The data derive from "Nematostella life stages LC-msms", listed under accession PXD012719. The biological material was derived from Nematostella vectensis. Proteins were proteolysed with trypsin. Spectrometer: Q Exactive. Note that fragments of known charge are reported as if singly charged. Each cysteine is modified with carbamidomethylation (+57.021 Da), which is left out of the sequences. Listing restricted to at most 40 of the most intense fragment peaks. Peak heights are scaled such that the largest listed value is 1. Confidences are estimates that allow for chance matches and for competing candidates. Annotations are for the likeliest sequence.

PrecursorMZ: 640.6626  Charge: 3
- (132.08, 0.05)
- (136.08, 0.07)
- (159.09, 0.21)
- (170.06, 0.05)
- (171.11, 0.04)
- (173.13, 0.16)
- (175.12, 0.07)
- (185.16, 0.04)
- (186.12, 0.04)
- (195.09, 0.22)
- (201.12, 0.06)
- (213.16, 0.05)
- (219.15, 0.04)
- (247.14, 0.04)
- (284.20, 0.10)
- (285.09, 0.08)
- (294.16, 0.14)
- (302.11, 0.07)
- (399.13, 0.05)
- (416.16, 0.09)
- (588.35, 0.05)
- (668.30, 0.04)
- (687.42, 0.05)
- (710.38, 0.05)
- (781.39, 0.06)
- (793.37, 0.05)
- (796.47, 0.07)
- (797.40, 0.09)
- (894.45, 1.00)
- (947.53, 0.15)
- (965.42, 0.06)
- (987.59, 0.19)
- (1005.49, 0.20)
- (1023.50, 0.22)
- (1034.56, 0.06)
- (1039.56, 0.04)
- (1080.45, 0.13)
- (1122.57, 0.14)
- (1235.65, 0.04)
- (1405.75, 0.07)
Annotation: [(175.12, "y1"), (797.40, "y7"), (894.45, "y8"), (1023.50, "y9"), (1122.57, "y10"), (1235.65, "y11"), (1405.75, "y13"), (302.11, "b2"), (416.16, "b3"), (1005.49, "y9-H2O"), (399.13, "b3-NH3"), (668.30, "b6-NH3"), (781.39, "b7-NH3"), (171.11, "int. GL"), (185.16, "int. LV-CO"), (213.16, "int. LV"), (284.20, "int. GLL"), (159.09, "immonium W")]
Candidate peptides:
* WDNVGLLVEPSGQHNVR | 0.99
Modifications: none | Molecular formula: C84H130N26O26 | Calculated monoisotopic mass: 1918.9650 Da | Matched intensity: 59% | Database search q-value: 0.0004 | Protein's organism: Nematostella vectensis | Measured neutral mass: 1918.966 Da | Order not fixed by the main ion series: W1-D2, G5-L6, S11-V16